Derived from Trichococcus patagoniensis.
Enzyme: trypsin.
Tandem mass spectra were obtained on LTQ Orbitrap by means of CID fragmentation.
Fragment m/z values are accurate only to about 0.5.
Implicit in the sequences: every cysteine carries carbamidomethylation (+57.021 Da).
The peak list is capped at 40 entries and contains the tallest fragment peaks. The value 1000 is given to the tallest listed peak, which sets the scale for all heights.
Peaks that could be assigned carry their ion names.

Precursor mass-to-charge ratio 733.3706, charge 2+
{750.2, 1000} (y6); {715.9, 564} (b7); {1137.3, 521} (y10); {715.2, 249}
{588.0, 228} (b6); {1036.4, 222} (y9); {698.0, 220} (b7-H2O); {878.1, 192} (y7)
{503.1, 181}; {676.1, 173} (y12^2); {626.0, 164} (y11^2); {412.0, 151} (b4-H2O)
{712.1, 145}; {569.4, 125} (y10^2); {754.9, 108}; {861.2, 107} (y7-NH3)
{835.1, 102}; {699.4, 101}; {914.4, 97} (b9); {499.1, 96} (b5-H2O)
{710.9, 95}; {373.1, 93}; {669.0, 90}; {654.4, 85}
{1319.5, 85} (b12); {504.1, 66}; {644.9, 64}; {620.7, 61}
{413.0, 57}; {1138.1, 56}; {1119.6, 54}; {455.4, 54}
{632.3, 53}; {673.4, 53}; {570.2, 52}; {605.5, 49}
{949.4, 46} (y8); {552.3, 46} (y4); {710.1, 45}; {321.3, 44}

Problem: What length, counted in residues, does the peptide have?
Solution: It has 13 residues.

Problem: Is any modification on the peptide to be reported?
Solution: None to report.

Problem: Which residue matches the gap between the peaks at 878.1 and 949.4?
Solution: Between the peaks lies a gap of 71.3, matching alanine (A), for which the residue mass is 71.0.

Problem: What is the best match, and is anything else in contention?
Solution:
  NTITSAQPTNYQK 99%